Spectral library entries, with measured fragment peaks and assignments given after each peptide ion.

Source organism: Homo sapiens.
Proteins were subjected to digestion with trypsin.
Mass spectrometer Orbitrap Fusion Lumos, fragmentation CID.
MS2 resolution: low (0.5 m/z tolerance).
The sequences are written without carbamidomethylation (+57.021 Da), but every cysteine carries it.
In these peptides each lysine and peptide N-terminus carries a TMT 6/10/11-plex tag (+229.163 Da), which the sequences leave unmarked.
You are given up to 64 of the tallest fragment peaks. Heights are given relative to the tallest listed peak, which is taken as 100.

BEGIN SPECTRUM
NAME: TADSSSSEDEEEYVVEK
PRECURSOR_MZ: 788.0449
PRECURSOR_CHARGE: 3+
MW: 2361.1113
Product m/z,Height,Ion
1659.6,2,b13+
1496.6,7,b12+
1417.6,2,
1367.6,3,b11+
1238.5,4,b10+
1216.6,2,
1173.5,2,
1109.4,2,b9+
1104.4,2,
1103.4,5,
995.5,3,
994.5,8,b8+
993.8,15,b16++
985.2,2,
929.5,70,b15++
920.5,2,b15-H2O++
881.2,2,
879.9,100,y13++ or b14++
879.2,2,
870.9,4,
866.4,5,y5+
865.6,2,
859.4,2,
830.4,56,b13++
829.6,2,
821.4,4,b13-H2O++
779.3,5,
778.5,3,
776.2,4,
772.8,3,
771.4,3,
770.4,6,
768.3,2,
766.8,16,
763.5,2,
761.4,14,b6-NH3+
760.6,2,
758.4,3,
757.4,6,
756.0,6,
755.2,3,
752.5,2,
749.9,2,
748.9,26,b12++
748.1,2,
739.9,3,b12-H2O++
716.4,4,
703.5,17,y4+
702.2,2,
691.4,2,b5+
685.3,3,
684.2,5,b11++
675.3,2,b11-H2O++
605.4,2,y3+ M+1
604.4,49,y3+
603.4,2,
586.4,5,
506.3,2,y2+ M+1
505.3,44,y2+
504.3,2,
487.3,4,y2-H2O+
472.3,5,
376.3,20,y1+
359.3,2,y1-NH3+
END SPECTRUM
Certainty: 99%

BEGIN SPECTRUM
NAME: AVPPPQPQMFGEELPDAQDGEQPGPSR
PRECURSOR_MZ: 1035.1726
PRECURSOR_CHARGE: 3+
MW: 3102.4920
Product m/z,Height,Ion
1773.7,8,
1751.8,47,
1750.8,24,b14+
1638.7,18,
1637.7,12,b13+
1595.6,5,y15+
1467.6,5,y14+ M+1
1466.6,8,y14+
1429.7,6,
1355.5,7,
1354.5,73,y13+ M+1
1353.5,100,y13+
1352.7,41,y25++
1351.6,20,
1344.0,6,
1336.5,6,
1335.5,9,
1323.6,14,
1322.6,11,b10+
1296.4,10,b22++
1269.5,6,
1239.5,26,
1238.5,33,y12-H2O+
1176.6,10,
1175.6,10,b9+
1143.6,20,
1142.8,14,y21++
1109.5,7,
1088.4,30,
1071.4,6,y10+ M+1
1070.5,10,y10+
1044.6,6,b8+
1017.5,6,b17++
982.5,6,b16++
978.9,6,
965.3,6,
954.5,6,
943.4,5,y9+ M+1
942.4,12,y9+
932.3,5,
876.2,22,b14++
869.3,7,
867.2,6,
842.3,7,
841.3,19,
827.4,8,y8+
820.5,36,
819.5,69,b6+ or b13++
780.4,5,
755.0,5,
734.0,19,y14++
713.2,7,
690.5,7,
677.5,26,y13++
661.9,16,b10++
642.3,7,y6+ M+1
641.4,16,y6+
588.4,18,b9++
522.9,5,
514.2,17,y5+ M+1
513.3,69,y5+
401.2,10,b2+ M+1
400.2,69,b2+
301.2,7,b1+
END SPECTRUM
Certainty: 99%

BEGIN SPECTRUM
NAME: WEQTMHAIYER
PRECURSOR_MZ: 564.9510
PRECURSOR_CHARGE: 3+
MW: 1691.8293
Product m/z,Height,Ion
1020.4,3,y8+
919.4,7,y7+
906.4,11,b5+ M+1
905.4,68,b5+
888.3,3,b5-H2O+ M+1
887.4,7,b5-H2O+
877.4,4,
861.3,3,
847.0,3,
789.3,10,y6+ M+1
788.4,55,y6+
775.3,5,b4+ M+1
774.4,39,b4+
769.9,3,
769.0,8,
768.1,9,
760.0,28,b10++
756.4,11,b4-H2O+
746.4,3,a4+
745.8,3,
732.4,3,
730.4,4,
695.4,13,b9++
673.3,15,b3+
652.3,15,y5+ M+1
651.3,100,y5+
650.7,4,
621.9,3,
614.0,24,b8++
604.9,3,
599.9,5,
581.3,8,y4+ M+1
580.3,53,y4+
559.0,26,parent-H2O+++
557.3,33,b7++
556.1,6,
554.0,8,
553.1,9,
550.3,9,
549.4,7,
548.6,12,
547.1,5,
545.2,20,b2+
544.3,8,
543.4,11,
521.8,77,b6++
512.8,5,b6-H2O++
510.8,4,y8++
508.4,7,
507.7,27,
499.9,4,
468.1,3,y3+ M+1
467.2,24,y3+
460.3,9,y7++
450.1,3,
433.2,3,
416.2,3,b1+
406.3,3,
394.8,63,y6++
387.8,6,
378.8,9,
304.2,3,y2+
209.1,4,
175.1,5,y1+
END SPECTRUM
Certainty: 99%